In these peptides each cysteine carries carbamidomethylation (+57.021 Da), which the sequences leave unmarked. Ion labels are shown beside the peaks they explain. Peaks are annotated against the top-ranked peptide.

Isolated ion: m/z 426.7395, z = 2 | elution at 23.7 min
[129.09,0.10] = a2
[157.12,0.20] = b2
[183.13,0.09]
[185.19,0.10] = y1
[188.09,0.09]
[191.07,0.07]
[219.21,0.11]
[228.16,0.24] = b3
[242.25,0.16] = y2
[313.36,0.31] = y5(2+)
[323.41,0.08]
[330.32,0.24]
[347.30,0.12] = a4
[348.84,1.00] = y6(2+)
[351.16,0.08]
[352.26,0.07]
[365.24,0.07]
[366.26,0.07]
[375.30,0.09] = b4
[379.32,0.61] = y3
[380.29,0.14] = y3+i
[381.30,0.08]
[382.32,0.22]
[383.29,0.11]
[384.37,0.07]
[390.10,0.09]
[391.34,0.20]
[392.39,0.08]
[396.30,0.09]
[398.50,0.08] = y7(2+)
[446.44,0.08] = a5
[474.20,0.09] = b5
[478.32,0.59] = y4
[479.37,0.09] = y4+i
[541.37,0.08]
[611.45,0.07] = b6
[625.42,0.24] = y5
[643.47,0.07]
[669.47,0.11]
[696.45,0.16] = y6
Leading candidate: GVAFVHGR[Label:13C(6)15N(4)]
Confidence: 99%
PTMs: a heavy SILAC label on R8
Share of listed intensity explained: 67%
Bond coverage: 7 of 7
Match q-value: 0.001
Protein match: Squalene epoxidase ERG1 (ERG1, P32476)
Location: 145-152
Taxon: Saccharomyces cerevisiae
Observed mass: 851.464 Da

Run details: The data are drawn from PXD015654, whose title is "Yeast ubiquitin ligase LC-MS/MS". Species sampled: Saccharomyces cerevisiae. Conditions of this sample: material: cells; medium: synthetic complete medium (SILAC light/heavy); time: early logarithmic phase. The digest was prepared with trypsin. Which instrument and fragmentation? LTQ Orbitrap Velos and CID. Fragments were measured at unit resolution, so match them within 0.5 m/z.